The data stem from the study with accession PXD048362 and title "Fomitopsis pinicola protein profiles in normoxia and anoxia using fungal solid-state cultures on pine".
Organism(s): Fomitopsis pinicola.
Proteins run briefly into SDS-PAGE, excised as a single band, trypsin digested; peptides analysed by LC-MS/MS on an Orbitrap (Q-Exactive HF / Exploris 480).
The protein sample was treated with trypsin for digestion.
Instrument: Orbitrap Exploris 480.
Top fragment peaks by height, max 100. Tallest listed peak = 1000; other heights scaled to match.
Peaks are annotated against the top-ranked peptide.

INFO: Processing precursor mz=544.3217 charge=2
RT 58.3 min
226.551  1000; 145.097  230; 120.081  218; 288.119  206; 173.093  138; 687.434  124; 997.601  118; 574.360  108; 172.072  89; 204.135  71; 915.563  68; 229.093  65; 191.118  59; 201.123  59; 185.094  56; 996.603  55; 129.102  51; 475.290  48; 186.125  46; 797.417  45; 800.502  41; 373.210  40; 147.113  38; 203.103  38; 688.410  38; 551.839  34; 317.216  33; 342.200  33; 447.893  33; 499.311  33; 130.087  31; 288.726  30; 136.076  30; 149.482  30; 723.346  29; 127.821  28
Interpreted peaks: y1-H2O 129.102, y1-NH3 130.087, a2 145.097, y1 147.113, b2 173.093, y2-H2O 186.125, y2 204.135, b3 288.119, y3 317.216, int DIL 342.200, y5 475.290, y6 574.360, y7 687.434, y9 915.563
Rank 1: TADILVSAIGK 99%
Mods: none | Elemental formula: C48H86N12O16 | Precursor error: +0.3 ppm | Matched intensity: 36% | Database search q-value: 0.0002 | Protein: C-1-tetrahydrofolate synthase, cytoplasmic (FOMPIDRAFT_1126251, S8DZW3) | Location: 213-223 | Order not shown by the fragments: T1-A2, S7-A8